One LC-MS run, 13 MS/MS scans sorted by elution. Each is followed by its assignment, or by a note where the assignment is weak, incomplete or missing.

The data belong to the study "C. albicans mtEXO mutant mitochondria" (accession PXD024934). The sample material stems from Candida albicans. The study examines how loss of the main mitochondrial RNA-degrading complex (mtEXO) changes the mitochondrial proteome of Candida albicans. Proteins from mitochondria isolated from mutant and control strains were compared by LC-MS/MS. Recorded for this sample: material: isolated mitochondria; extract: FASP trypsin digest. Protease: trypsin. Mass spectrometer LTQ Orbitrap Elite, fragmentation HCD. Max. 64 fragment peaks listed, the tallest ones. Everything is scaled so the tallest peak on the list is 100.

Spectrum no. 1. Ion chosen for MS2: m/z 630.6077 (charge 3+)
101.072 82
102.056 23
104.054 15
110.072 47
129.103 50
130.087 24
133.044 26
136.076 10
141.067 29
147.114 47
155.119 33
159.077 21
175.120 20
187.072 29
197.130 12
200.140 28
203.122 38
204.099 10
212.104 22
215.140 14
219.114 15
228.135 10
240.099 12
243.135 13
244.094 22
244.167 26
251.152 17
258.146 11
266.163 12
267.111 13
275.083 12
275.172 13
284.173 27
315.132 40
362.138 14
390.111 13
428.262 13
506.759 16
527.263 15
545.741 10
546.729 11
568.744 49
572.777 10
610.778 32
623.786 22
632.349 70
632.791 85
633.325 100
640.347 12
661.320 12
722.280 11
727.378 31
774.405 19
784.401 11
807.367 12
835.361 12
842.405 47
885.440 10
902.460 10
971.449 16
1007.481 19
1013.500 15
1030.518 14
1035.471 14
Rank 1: no confident match

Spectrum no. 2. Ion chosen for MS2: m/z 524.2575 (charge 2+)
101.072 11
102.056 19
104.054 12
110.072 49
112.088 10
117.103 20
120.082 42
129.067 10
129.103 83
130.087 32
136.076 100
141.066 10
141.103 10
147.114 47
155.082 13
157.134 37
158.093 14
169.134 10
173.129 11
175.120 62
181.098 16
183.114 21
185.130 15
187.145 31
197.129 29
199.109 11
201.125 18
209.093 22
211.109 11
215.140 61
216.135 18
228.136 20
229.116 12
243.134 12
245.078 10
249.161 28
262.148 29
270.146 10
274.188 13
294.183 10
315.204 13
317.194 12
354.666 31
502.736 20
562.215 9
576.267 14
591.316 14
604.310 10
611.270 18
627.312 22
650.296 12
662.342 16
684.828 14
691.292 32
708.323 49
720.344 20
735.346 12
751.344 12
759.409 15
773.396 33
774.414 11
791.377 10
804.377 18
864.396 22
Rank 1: EPLPGYEDK (50%)
Peak annotations: 147.114 is y1, 611.270 is y5, 708.323 is y6, 354.666 is y6^2, 129.103 is y1-H2O, 130.087 is y1-NH3, 691.292 is y6-NH3, 804.377 is y7-NH3, 209.093 is b2-H2O, 102.056 is a1, 199.109 is a2, 562.215 is PGYED internal, 136.076 is imm. Y

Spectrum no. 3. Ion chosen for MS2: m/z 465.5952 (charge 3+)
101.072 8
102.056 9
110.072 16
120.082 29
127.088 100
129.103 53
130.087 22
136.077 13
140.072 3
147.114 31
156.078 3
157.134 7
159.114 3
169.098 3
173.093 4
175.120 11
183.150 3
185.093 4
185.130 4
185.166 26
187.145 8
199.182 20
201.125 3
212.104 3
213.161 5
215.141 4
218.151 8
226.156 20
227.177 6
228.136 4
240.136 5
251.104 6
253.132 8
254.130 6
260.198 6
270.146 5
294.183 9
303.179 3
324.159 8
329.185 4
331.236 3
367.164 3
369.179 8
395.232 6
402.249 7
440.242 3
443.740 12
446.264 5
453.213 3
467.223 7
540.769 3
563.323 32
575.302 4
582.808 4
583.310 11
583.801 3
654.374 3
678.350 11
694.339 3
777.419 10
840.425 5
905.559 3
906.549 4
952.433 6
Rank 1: TKRIYSAEDIAK (98%)
Elemental formula: C61H103N17O20
Calculated monoisotopic mass: 1393.7565 Da
Protein match: Isocitrate lyase (ICL1, Q9P8Q7)
Protein positions: 34-45
Protein's organism: Candida albicans
Order not shown by the fragments: T1-A7
Peak annotations: 147.114 is y1, 218.151 is y2, 331.236 is y3, 446.264 is y4, 575.302 is y5, 129.103 is y1-H2O, 130.087 is y1-NH3, 201.125 is y2-NH3, 102.056 is imm. E, 136.077 is imm. Y

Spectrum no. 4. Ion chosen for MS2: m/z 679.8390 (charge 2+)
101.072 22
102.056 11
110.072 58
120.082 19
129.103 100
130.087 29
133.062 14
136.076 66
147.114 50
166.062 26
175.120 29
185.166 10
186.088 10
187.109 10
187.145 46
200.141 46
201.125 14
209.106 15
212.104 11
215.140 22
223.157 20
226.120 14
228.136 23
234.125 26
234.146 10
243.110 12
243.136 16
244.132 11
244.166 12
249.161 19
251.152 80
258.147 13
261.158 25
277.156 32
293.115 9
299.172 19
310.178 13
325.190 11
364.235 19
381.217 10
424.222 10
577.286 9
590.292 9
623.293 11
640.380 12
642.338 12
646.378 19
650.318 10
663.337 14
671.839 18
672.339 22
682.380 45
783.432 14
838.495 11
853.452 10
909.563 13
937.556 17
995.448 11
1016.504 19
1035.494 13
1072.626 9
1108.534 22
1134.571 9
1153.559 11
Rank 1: LHLEFESNQNK (85%)
Elemental formula: C59H91N17O20
Calculated monoisotopic mass: 1357.6626 Da
Protein match: Uncharacterized protein (CAALFM_C102490CA, Q5AIB5)
Protein positions: 122-132
Protein's organism: Candida albicans
Order not shown by the fragments: L1-H2, E4-E6, S7-Q9
Peak annotations: 147.114 is y1, 261.158 is y2, 590.292 is y5, 995.448 is y8, 1108.534 is y9, 251.152 is b2, 364.235 is b3, 129.103 is y1-H2O, 130.087 is y1-NH3, 244.132 is y2-NH3, 223.157 is a2, 101.072 is imm. Q, 102.056 is imm. E, 110.072 is imm. H, 120.082 is imm. F

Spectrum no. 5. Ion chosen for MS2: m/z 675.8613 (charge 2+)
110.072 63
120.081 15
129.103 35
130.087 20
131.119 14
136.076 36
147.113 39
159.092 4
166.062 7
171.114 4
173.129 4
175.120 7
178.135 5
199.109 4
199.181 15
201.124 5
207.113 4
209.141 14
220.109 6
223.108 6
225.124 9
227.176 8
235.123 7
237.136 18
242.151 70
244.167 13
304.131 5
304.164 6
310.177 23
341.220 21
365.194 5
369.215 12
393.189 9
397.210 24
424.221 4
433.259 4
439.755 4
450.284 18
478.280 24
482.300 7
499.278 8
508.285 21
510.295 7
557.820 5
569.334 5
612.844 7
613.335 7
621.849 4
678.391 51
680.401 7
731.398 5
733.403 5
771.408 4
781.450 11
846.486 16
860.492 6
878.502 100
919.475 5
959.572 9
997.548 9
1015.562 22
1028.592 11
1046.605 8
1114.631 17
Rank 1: no reliable match

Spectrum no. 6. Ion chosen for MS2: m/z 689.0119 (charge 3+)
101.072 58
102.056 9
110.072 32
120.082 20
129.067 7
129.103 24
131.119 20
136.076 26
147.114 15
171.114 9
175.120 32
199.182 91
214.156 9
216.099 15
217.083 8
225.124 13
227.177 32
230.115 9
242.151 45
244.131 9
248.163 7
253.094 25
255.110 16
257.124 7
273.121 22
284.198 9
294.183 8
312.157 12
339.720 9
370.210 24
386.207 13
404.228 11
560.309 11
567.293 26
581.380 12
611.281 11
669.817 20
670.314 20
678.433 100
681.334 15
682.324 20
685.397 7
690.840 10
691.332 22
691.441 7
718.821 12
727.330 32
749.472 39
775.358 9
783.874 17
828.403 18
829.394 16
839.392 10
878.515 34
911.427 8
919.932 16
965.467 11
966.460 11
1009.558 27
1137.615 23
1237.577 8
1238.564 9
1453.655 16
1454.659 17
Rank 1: ILGSQINTGNTHFNYTQR isolated at M+1 (90%)
Elemental formula: C89H138N28O29
Calculated monoisotopic mass: 2063.0185 Da
Order not shown by the fragments: S4-N7, G9-T11, T16-Q17
Peak annotations: 175.120 is y1, 404.228 is y3, 567.293 is y4, 681.334 is y5, 828.403 is y6, 965.467 is y7, 1237.577 is y10, 669.817 is y11^2, 227.177 is b2, 284.198 is b3, 199.182 is a2, 255.110 is GSQ-H2O internal, 273.121 is GSQ internal, 386.207 is LGSQ internal, 101.072 is imm. Q, 110.072 is imm. H, 120.082 is imm. F, 136.076 is imm. Y, 670.314 is y11^2 iso1

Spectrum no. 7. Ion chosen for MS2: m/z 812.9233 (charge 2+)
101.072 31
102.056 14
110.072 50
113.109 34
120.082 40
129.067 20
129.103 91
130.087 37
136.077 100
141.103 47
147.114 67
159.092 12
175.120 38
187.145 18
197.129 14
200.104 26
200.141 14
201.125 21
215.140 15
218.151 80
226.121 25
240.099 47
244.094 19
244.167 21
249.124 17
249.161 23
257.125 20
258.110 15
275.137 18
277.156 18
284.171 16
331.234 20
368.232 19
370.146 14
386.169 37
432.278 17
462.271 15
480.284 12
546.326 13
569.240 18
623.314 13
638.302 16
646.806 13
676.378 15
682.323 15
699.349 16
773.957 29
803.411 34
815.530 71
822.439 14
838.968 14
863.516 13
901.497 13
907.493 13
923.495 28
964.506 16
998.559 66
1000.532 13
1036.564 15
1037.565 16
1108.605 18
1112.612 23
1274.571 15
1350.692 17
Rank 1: no confident match

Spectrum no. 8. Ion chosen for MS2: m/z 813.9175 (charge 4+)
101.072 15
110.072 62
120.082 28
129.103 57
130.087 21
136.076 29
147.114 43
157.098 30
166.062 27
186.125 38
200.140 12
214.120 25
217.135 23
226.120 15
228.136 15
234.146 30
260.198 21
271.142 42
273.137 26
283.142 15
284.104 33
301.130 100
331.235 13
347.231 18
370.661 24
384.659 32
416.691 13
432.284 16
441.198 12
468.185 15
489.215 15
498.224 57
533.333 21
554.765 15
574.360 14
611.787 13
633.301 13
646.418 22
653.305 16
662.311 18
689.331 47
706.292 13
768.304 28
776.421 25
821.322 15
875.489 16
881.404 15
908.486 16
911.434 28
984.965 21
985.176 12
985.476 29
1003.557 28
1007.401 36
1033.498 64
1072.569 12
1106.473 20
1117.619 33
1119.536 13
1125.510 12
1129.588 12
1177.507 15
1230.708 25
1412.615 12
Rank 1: none found
A peptide near this m/z would explain some peaks: NVSFAVWDC[+57.0215]GGQER (2+, m/z 812.87): 214.120 is b2, 706.292 is y6, 821.322 is y7, 1007.401 is y8, 1106.473 is y9, 1177.507 is y10

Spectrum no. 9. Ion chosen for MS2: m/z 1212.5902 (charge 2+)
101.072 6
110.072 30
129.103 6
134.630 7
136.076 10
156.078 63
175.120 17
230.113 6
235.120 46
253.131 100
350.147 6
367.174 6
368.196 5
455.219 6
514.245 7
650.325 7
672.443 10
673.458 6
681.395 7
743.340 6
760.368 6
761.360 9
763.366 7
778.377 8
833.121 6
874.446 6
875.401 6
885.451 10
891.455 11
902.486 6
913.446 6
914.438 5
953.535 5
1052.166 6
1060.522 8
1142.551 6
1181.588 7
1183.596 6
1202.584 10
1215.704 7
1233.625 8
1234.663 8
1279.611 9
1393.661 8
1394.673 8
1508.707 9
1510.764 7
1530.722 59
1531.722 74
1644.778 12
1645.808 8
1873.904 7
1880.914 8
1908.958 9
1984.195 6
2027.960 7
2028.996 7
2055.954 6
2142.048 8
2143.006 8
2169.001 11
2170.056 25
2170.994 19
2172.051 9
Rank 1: unassigned

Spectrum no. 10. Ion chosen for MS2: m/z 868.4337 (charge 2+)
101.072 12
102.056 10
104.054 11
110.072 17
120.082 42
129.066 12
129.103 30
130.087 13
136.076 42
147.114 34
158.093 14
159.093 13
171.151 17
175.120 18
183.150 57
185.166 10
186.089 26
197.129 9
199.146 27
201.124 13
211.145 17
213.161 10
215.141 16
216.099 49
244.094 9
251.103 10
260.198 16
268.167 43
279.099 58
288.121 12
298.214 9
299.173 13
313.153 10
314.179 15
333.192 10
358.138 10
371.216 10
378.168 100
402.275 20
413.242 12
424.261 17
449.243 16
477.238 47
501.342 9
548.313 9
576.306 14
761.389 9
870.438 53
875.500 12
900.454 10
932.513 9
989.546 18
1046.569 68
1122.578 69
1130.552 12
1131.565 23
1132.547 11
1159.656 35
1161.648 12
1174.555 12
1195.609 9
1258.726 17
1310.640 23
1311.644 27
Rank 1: TNPIGMPSSFSVEELK (85%)
Elemental formula: C76H122N18O26S
Calculated monoisotopic mass: 1734.8498 Da
Protein match: Guanosine-diphosphatase (GDA1, Q8TGH6)
Protein positions: 493-508
Protein's organism: Candida albicans
Order not shown by the fragments: T1-N2, G5-M6, P7-E14
Peak annotations: 147.114 is y1, 260.198 is y2, 1122.578 is y10, 1310.640 is y12, 216.099 is b2, 313.153 is b3, 129.103 is y1-H2O, 130.087 is y1-NH3, 102.056 is imm. E, 104.054 is imm. M, 120.082 is imm. F, 1311.644 is y12 iso1

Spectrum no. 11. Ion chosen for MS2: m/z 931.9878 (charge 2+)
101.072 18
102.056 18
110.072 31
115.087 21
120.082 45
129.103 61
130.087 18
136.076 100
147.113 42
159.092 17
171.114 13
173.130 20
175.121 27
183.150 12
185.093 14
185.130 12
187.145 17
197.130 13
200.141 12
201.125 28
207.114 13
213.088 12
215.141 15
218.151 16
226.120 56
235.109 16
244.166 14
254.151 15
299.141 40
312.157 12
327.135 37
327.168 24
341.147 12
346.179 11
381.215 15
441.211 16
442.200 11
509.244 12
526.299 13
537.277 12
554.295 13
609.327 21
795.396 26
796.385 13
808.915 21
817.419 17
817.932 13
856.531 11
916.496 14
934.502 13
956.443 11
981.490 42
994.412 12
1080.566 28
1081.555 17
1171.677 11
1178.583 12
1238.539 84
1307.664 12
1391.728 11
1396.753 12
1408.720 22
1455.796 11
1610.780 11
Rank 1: no reliable match

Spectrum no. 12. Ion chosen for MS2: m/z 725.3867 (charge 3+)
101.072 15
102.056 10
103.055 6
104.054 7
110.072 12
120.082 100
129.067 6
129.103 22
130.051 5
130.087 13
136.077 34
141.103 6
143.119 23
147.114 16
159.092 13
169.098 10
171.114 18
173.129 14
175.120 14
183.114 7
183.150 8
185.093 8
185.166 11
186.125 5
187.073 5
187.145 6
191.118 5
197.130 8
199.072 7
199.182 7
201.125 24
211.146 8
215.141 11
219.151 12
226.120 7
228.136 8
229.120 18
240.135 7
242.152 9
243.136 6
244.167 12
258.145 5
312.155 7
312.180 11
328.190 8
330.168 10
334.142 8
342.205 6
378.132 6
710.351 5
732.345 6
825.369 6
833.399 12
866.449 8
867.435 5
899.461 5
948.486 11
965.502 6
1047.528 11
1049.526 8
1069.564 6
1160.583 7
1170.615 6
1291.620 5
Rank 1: [+42.0106]-SSLIDLVLNQTSSDNEIRK (90%)
Elemental formula: C91H156N26O35
Calculated monoisotopic mass: 2173.1226 Da
Protein match: Importin N-terminal domain-containing protein (CAALFM_C700340CA, A0A1D8PQJ7)
Protein positions: 2-20
Protein's organism: Candida albicans
Order not shown by the fragments: S2-L3, D5-L8, N9-Q10, S12-R18
Peak annotations: 147.114 is y1, 948.486 is y8, 1049.526 is y9, 1291.620 is y11, 866.449 is y15^2, 130.051 is b1, 330.168 is b3, 129.103 is y1-H2O, 130.087 is y1-NH3, 199.072 is b2-H2O, 312.155 is b3-H2O, 102.056 is a1, 101.072 is imm. Q

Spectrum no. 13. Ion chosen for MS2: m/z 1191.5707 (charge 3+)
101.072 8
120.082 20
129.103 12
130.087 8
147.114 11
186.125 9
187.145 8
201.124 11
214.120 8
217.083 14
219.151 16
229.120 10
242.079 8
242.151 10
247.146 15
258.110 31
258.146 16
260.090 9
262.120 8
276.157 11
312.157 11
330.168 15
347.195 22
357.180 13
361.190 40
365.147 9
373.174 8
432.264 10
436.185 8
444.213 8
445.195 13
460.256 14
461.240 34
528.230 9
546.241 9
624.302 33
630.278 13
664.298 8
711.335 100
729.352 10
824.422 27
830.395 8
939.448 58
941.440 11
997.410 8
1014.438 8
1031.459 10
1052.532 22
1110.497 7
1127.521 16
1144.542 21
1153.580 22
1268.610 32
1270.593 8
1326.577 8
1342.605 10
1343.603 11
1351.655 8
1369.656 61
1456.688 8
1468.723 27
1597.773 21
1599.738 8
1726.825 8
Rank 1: none found
A peptide near this m/z would explain some peaks: VFNVNNNDNIDTIDSGLQEVTDTIDISYNAEK (3+, m/z 1190.90): 147.114 is y1, 247.146 is b2, 276.157 is y2, 347.195 is y3, 361.190 is b3, 460.256 is b4, 624.302 is y5, 711.335 is y6, 939.448 is y8, 1031.459 is b9, 1052.532 is y9, 1144.542 is b10, 1153.580 is y10, 1369.656 is y12, 1468.723 is y13